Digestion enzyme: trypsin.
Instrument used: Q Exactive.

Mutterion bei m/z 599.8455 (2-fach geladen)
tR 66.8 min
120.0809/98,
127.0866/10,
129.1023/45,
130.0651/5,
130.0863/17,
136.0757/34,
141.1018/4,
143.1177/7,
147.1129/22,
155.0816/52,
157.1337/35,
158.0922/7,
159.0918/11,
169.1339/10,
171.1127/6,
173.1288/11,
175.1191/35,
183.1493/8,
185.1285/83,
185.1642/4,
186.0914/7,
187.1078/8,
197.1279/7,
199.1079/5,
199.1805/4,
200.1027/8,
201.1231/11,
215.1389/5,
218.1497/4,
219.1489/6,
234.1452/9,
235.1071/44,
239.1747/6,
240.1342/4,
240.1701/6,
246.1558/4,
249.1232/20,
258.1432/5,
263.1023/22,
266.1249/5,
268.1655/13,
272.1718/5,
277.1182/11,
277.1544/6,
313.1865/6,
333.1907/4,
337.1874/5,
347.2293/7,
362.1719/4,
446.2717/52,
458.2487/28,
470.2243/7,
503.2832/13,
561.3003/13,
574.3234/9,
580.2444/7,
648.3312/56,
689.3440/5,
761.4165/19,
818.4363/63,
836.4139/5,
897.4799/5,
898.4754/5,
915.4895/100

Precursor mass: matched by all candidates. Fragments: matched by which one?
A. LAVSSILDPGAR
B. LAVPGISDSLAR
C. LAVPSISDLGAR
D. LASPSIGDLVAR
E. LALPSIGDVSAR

B. Matching the b and y ions to the spectrum gives 5 for A, 10 for B, 6 for C, 3 for D and 4 for E.

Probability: 99%
Assigned peaks:
mz,ion
127.09,int PG-28
143.12,int AV-28
155.08,int PG
157.13,a2
158.09,y1-17
169.13,int VP-28
171.11,int AV
173.13,int IS-28
175.12,y1
185.13,b2
197.13,int VP
201.12,int IS
240.13,int GIS-18
246.16,y2
258.14,int GIS
268.17,int AVP
446.27,y4
458.25,y9^2
470.22,int PGISD
561.30,y5
648.33,y6
761.42,y7
818.44,y8
897.48,y9-18
898.48,y9-18 iso1
915.49,y9